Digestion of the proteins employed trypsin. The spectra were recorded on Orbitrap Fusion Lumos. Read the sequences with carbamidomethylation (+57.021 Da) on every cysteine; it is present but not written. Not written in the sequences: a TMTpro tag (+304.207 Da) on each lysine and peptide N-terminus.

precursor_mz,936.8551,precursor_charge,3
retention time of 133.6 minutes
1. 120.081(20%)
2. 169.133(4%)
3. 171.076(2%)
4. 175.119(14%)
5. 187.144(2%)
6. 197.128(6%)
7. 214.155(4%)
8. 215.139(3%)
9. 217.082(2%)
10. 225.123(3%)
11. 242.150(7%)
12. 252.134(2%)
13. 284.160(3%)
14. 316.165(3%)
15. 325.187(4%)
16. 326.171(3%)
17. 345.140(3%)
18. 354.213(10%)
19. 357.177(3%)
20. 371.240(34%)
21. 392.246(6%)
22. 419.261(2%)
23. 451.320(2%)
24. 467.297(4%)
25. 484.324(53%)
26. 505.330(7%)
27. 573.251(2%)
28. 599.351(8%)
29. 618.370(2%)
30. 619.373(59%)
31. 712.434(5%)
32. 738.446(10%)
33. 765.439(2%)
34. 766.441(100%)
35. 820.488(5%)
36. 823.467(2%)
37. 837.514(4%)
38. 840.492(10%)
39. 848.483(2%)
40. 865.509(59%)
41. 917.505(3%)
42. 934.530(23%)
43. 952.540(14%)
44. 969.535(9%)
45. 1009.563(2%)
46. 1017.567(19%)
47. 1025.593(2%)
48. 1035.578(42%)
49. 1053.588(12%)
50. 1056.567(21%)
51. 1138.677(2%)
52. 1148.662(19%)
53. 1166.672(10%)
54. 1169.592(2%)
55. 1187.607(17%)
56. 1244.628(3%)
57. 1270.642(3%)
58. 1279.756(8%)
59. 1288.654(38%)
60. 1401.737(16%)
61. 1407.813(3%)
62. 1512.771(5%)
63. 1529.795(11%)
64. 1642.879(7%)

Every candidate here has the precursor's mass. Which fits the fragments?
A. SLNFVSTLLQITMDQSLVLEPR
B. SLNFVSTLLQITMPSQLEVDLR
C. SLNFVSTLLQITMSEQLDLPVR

C
Match counts for b and y ions: 17 for A, 17 for B and 23 for C.

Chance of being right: 99%
Labelled peaks: 120.08 F immonium; 169.13 internal PV-CO; 175.12 y1; 187.14 internal TL-CO; 197.13 internal PV; 214.16 internal LQ-CO; 215.14 internal TL; 217.08 internal SE; 242.15 internal LQ; 326.17 internal DLP; 345.14 internal SEQ; 354.21 y3-NH3; 357.18 internal QLD; 371.24 y3; 392.25 b1; 467.30 y4-NH3; 484.32 y4; 505.33 b2; 599.35 y5; 619.37 b3; 712.43 y6; 738.45 a4; 766.44 b4; 823.47 y7-NH3; 837.51 a5; 840.49 y7; 848.48 b5-NH3; 865.51 b5; 934.53 b6-H2O; 952.54 b6; 969.54 y8; 1025.59 a7; 1035.58 b7-H2O; 1053.59 b7; 1056.57 y9; 1138.68 a8; 1148.66 b8-H2O; 1166.67 b8; 1169.59 y10-H2O; 1187.61 y10; 1270.64 y11-H2O; 1279.76 b9; 1288.65 y11; 1401.74 y12; 1407.81 b10; 1512.77 y13-NH3; 1529.80 y13; 1642.88 y14